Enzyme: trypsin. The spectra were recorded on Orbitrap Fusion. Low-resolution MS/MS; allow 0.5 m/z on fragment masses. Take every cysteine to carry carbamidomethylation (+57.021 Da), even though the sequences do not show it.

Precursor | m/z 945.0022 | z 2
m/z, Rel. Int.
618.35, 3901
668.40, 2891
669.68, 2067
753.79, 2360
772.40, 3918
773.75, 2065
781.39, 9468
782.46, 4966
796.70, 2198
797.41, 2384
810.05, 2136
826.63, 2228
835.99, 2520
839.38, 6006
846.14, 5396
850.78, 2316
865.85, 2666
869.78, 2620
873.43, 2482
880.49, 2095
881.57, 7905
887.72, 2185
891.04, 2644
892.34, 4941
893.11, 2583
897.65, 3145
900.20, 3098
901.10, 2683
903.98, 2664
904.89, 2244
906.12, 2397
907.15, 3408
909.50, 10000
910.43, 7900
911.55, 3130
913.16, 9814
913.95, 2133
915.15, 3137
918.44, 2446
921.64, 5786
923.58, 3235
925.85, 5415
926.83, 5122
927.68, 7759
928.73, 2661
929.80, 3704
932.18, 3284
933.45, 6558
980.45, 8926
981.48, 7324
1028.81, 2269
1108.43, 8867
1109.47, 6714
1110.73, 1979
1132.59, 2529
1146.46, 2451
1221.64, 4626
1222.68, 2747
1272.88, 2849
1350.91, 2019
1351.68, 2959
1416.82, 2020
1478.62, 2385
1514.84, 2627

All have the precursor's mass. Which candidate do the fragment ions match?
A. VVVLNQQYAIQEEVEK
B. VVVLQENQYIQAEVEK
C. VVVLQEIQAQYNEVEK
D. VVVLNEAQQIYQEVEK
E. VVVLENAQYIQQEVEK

C; VVVLQEIQAQYNEVEK. Matched b and y fragment ions: 7 for A, 9 for B, 12 for C, 6 for D and 6 for E.

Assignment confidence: confident, 99%
Assigned peaks:
618.35: y(5)
668.40: b(6)
781.39: y(6) or b(7)
796.70: y(13)++
846.14: y(14)++
909.50: y(7) or b(8)
980.45: y(8)
1108.43: y(9)
1109.47: y(9) 13C
1221.64: y(10)
1222.68: y(10) 13C
1478.62: y(12)
1514.84: b(13)